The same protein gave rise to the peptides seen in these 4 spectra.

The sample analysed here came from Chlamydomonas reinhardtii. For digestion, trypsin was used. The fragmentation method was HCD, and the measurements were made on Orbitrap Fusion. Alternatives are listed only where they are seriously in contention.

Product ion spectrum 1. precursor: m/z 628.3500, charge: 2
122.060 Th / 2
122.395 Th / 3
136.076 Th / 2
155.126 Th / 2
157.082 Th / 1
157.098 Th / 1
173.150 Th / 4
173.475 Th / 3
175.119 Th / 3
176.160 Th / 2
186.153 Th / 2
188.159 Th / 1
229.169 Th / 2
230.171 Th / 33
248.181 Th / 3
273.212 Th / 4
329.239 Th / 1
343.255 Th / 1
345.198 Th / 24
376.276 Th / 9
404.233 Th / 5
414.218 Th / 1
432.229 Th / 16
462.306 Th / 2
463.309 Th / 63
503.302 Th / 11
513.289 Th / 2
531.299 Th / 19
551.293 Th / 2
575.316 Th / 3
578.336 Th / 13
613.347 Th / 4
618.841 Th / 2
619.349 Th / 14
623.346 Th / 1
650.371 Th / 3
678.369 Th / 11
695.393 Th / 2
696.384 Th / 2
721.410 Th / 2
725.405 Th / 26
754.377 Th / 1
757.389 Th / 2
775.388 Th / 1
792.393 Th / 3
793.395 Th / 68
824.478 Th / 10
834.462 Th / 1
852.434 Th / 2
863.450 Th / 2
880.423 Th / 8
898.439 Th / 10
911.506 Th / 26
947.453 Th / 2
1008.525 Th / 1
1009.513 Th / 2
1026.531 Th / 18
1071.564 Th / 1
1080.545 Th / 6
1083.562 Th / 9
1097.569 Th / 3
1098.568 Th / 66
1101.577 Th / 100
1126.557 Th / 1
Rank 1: (tmt)-DSVFDSK(tmt) (confidence 99%)
Fragment assignments: 230.17 [tag ion], 345.20 [b1], 376.28 [y1], 404.23 [a2], 414.22 [b2-H2O], 432.23 [b2], 463.31 [y2], 503.30 [a3], 513.29 [b3-H2O], 531.30 [b3], 578.34 [y3], 619.35 [precursor-H2O++], 650.37 [a4], 678.37 [b4], 725.41 [y4], 775.39 [b5-H2O], 793.40 [b5], 824.48 [y5], 852.43 [a6], 880.42 [b6], 911.51 [y6]

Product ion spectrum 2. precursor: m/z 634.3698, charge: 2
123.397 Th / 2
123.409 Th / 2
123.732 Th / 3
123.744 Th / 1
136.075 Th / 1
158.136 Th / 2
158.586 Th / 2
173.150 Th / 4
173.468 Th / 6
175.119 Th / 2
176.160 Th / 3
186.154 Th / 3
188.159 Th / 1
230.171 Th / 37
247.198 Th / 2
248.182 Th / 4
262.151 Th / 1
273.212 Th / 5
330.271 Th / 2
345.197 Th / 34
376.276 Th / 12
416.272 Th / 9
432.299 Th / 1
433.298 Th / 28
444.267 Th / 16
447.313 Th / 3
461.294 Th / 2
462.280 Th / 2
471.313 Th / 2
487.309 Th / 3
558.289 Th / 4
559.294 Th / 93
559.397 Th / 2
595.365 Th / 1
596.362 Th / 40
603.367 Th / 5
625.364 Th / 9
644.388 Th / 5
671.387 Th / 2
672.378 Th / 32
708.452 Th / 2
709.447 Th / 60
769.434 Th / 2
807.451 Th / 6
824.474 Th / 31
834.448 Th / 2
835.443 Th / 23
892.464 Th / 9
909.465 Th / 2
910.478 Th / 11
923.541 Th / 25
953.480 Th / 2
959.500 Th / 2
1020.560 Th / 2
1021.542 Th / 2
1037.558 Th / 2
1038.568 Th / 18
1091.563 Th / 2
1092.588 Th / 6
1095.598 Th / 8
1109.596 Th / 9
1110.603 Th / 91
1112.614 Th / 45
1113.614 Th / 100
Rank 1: (tmt)-DVDIYGK(tmt) (confidence 99%)
Fragment assignments: 136.08 [imm. Y], 230.17 [tag ion], 345.20 [b1], 376.28 [y1], 416.27 [a2], 433.30 [y2], 444.27 [b2], 462.28 [y6++], 559.29 [b3], 596.36 [y3], 625.36 [precursor-H2O++], 672.38 [b4], 709.45 [y4], 807.45 [y5-NH3], 824.47 [y5], 835.44 [b5], 892.46 [b6], 923.54 [y6]

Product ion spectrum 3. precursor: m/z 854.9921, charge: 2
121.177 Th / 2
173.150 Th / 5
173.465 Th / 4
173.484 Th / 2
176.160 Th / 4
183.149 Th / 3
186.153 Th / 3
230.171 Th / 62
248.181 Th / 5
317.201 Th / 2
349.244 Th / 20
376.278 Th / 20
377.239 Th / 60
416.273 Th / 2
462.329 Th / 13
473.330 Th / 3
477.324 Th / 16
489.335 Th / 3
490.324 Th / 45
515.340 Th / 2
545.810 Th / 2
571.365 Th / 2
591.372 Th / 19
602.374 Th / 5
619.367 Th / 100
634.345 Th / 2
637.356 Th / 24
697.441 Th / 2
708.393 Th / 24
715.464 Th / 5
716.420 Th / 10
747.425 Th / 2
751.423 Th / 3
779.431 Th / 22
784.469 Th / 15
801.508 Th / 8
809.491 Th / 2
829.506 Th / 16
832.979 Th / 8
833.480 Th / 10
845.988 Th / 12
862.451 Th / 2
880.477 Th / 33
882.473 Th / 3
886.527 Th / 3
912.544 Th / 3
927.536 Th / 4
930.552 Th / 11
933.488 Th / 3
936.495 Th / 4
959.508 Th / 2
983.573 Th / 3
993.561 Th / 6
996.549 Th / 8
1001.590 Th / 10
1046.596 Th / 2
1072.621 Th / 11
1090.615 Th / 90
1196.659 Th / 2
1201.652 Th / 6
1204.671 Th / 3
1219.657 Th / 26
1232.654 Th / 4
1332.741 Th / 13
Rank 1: (tmt)-FIEPITAAC(cam)TK(tmt) (confidence 99%)
Fragment assignments: 230.17 [tag ion], 349.24 [a1], 376.28 [y1], 377.24 [b1], 462.33 [a2], 477.32 [y2], 490.32 [b2], 545.81 [y8++], 591.37 [a3], 619.37 [b3], 637.36 [y3], 708.39 [y4], 716.42 [b4], 779.43 [y5], 801.51 [a5], 829.51 [b5], 845.99 [precursor-H2O++], 880.48 [y6], 912.54 [b6-H2O], 930.55 [b6], 983.57 [b7-H2O], 993.56 [y7], 1001.59 [b7], 1072.62 [b8], 1090.62 [y8], 1201.65 [y9-H2O], 1219.66 [y9], 1232.65 [b9], 1332.74 [y10]

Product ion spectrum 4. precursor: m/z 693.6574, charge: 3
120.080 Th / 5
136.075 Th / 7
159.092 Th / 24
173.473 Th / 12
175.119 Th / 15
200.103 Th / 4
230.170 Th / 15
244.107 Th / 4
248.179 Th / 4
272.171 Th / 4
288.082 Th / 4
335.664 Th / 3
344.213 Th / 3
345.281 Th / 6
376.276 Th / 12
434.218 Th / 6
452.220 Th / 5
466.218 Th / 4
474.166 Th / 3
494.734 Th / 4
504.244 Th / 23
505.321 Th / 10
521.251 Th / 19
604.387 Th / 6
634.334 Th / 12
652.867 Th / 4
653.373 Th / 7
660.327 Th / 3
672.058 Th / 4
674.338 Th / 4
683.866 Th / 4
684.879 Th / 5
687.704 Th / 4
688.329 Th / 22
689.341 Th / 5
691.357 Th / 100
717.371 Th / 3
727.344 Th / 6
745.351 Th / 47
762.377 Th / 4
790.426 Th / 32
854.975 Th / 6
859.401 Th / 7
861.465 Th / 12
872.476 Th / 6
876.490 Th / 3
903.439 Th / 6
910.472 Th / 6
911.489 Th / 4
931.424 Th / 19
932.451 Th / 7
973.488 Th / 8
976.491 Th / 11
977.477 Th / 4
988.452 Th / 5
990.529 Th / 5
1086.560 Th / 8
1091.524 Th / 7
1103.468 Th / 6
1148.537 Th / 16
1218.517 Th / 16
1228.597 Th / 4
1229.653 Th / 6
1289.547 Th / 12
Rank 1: (tmt)-NC(cam)PSGWGDDAVGLSC(cam)VR (confidence 99%)
Fragment assignments: 159.09 [imm. W], 175.12 [y1], 230.17 [tag ion], 244.11 [int GW], 288.08 [int GDD], 344.21 [b1], 434.22 [y3], 474.17 [int WGDD], 504.24 [b2], 521.25 [y4], 634.33 [y5], 688.33 [b4], 691.36 [y6], 727.34 [b5-H2O], 745.35 [b5], 790.43 [y7], 861.47 [y8], 903.44 [a6], 931.42 [b6], 976.49 [y9], 988.45 [b7], 1091.52 [y10], 1148.54 [y11], 1218.52 [b9], 1289.55 [b10]

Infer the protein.
Chitin-binding type-2 domain-containing protein (CHLRE_08g363100v5, A0A2K3DGN6).